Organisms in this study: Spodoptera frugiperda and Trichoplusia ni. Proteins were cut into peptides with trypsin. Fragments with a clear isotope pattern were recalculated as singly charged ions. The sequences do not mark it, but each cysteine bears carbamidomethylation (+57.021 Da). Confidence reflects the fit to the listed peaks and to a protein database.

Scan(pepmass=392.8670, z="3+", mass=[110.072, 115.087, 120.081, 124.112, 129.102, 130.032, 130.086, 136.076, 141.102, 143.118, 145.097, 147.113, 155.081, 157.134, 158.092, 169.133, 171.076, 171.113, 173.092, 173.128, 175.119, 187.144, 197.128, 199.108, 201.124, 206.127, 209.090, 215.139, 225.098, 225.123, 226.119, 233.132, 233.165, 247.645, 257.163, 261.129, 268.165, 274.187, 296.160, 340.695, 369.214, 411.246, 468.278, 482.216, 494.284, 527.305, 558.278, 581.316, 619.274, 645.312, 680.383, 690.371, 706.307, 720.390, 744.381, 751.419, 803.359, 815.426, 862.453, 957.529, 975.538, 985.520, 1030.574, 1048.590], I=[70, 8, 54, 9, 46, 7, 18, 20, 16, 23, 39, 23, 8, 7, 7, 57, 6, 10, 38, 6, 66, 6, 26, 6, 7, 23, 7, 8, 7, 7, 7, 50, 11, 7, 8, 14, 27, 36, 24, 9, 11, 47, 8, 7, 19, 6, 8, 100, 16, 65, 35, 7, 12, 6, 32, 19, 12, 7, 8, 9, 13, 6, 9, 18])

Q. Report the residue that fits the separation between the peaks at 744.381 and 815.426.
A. They sit 71.045 apart, and that matches alanine (A) (residue mass 71.037).

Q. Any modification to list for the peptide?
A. Yes. Mods: oxidation on M1 and oxidation on M7.

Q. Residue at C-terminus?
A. It is arginine (R).

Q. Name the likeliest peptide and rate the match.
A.
#1 M[Oxidation]LTAVSM[Oxidation]HVR [almost certain, 99%]

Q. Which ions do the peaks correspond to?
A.
y5-CH4SO	581.32
immonium H	110.07
y1	175.12
y5	645.31
a2	233.13
y3	411.25
y2	274.19
y6-CH4SO	680.38
y6	744.38
b2-CH4SO	197.13
y3^2	206.13
y4-CH4SO	494.28
y7-CH4SO	751.42
b2	261.13
b4-CH4SO	369.21
y4	558.28
b5-CH4SO	468.28
y2-NH3	257.16
y1-NH3	158.09
y7	815.43